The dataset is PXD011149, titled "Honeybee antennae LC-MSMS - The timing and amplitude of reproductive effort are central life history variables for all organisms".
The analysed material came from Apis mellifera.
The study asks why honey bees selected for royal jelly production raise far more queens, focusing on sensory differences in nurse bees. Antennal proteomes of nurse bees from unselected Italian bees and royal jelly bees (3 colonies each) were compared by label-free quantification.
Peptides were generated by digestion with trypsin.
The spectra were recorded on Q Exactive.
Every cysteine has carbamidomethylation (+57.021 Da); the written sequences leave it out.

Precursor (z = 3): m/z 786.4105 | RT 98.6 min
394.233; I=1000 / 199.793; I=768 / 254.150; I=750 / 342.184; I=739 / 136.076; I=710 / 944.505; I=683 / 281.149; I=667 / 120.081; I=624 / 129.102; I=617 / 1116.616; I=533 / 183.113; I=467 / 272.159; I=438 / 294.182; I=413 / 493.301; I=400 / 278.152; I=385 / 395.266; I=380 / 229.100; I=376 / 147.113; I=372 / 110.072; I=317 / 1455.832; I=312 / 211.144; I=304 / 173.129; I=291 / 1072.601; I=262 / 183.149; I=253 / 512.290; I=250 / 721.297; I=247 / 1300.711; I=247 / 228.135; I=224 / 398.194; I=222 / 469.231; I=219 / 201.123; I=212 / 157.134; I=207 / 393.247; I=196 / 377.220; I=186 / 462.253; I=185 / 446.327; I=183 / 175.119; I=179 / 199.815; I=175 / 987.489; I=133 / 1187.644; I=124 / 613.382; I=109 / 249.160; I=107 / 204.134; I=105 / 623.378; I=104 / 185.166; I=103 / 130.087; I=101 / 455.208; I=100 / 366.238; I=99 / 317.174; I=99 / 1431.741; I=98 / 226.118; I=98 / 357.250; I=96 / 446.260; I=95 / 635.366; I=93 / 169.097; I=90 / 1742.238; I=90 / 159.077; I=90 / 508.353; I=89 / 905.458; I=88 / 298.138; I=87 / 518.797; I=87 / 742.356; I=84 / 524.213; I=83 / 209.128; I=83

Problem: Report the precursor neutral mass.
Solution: Computed: 2356.210 Da. Method: (m/z − 1.00728) × 3.

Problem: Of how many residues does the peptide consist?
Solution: The peptide has 21 residues.

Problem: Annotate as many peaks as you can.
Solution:
147.113,y1+
278.152,y2+
377.220,y3+
944.505,y8+
1072.601,y9+
1187.644,y10+
1300.711,y11+
1431.741,y12+
905.458,y16++
201.123,b2+
272.159,b3+
129.102,y1-H2O+
130.087,y1-NH3+
183.113,b2-H2O+
254.150,b3-H2O+
173.129,a2+
455.208,internal PIDE
136.076,immonium Y

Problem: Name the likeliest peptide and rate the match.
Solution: LSAIYGGTYMLDKPIDEIVMK
P(correct): 99%

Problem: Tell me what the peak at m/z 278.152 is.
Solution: At m/z 278.152 the ion is y2+, which denotes the last 2 residues (MK), charge 1+.

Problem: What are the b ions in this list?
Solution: b2 and b3.

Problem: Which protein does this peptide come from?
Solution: Rab GDP dissociation inhibitor (411765, A0A7M7R9B8), residues 240 to 260.

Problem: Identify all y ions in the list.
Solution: y1, y2, y3, y8, y9, y10, y11, y12 and y16.